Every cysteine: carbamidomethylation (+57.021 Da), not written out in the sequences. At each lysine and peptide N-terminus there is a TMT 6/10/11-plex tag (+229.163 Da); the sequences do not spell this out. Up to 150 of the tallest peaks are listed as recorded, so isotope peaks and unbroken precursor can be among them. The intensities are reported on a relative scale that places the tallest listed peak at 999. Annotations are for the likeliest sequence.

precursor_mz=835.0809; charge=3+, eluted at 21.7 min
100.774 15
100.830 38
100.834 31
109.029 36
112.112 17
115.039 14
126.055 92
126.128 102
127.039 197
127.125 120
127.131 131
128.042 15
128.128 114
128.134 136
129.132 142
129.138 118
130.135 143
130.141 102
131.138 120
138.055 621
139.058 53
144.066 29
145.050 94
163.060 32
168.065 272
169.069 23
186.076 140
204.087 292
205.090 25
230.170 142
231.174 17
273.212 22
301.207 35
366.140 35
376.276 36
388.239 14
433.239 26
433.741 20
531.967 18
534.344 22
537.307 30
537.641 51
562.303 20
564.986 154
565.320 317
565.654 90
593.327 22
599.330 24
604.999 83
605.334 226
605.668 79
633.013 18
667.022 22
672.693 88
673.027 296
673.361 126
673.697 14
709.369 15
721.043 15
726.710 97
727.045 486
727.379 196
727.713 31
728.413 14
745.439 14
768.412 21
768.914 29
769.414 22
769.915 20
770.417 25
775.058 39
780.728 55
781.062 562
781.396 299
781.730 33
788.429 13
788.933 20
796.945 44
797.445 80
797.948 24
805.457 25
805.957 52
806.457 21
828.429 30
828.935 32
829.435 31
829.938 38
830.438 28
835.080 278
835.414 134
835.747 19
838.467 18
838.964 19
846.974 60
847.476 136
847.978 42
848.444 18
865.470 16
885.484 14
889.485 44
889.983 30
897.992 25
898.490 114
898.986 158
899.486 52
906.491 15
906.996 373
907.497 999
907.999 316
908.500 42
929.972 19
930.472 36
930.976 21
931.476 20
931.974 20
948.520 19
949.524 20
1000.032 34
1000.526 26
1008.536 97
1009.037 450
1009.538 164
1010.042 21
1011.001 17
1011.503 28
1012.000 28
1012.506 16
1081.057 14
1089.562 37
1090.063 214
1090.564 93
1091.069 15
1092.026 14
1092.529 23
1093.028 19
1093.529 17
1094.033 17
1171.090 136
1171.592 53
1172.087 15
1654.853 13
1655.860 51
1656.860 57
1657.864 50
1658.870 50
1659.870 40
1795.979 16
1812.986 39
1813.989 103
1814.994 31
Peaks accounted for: [(376.276, "y1"), (534.344, "y3"), (745.439, "y5"), (301.207, "b1"), (388.239, "b2"), (562.303, "b4"), (709.369, "b5"), (865.470, "b6"), (433.239, "b6++"), (728.413, "y5-NH3"), (848.444, "b6-NH3"), (273.212, "a1"), (138.055, "HexNAc fragment oxonium"), (144.066, "HexNAc fragment oxonium"), (168.065, "HexNAc-2H2O oxonium"), (186.076, "HexNAc-H2O oxonium"), (204.087, "HexNAc oxonium"), (366.140, "HexHexNAc oxonium"), (537.307, "Y0+++"), (604.999, "Y1+++"), (672.693, "Y2+++"), (726.710, "Y3+++"), (780.728, "Y4+++"), (805.457, "Y0++"), (906.996, "Y1++"), (1008.536, "Y2++"), (1089.562, "Y3++"), (1812.986, "Y1"), (230.170, "cleaved tag"), (126.128, "reporter"), (127.125, "reporter"), (127.131, "reporter"), (128.128, "reporter"), (128.134, "reporter"), (129.132, "reporter"), (129.138, "reporter"), (130.135, "reporter"), (130.141, "reporter"), (131.138, "reporter"), (139.058, "HexNAc fragment oxonium iso1"), (169.069, "HexNAc-2H2O oxonium iso1"), (205.090, "HexNAc oxonium iso1"), (231.174, "cleaved tag iso1"), (433.741, "b6++ iso1"), (537.641, "Y0+++ iso1"), (605.334, "Y1+++ iso1"), (605.668, "Y1+++ iso2"), (673.027, "Y2+++ iso1"), (673.361, "Y2+++ iso2"), (673.697, "Y2+++ iso3"), (727.045, "Y3+++ iso1"), (727.379, "Y3+++ iso2"), (727.713, "Y3+++ iso3"), (781.062, "Y4+++ iso1"), (781.396, "Y4+++ iso2"), (781.730, "Y4+++ iso3"), (805.957, "Y0++ iso1"), (806.457, "Y0++ iso2"), (907.497, "Y1++ iso1"), (907.999, "Y1++ iso2"), (908.500, "Y1++ iso3"), (1009.037, "Y2++ iso1"), (1009.538, "Y2++ iso2"), (1010.042, "Y2++ iso3"), (1090.063, "Y3++ iso1"), (1090.564, "Y3++ iso2"), (1091.069, "Y3++ iso3"), (1813.989, "Y1 iso1"), (1814.994, "Y1 iso2")]
Interpretation: ASSSFRPN[+892.3172]GTK via the M+1 peak [probable]
Modified residues: an N-glycan of composition HexNAc2Hex3 on N8; Molecular formula: C98[13C]8H174N20[15N]2O46; Intensity explained: 70%; Backbone bonds with an ion: 7 of 10; Species: Rattus norvegicus; Neutral mass: 2502.221 Da (M+1 peak); Residues the ladder does not order: P7-N8, G9-T10

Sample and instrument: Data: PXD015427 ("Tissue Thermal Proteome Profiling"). The sample was prepared from Rattus norvegicus. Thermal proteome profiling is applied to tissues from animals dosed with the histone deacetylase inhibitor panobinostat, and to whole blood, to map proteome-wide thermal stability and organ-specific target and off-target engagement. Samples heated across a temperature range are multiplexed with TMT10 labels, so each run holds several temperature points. Protein cleavage by trypsin. Instrument = Q Exactive; fragmentation = HCD.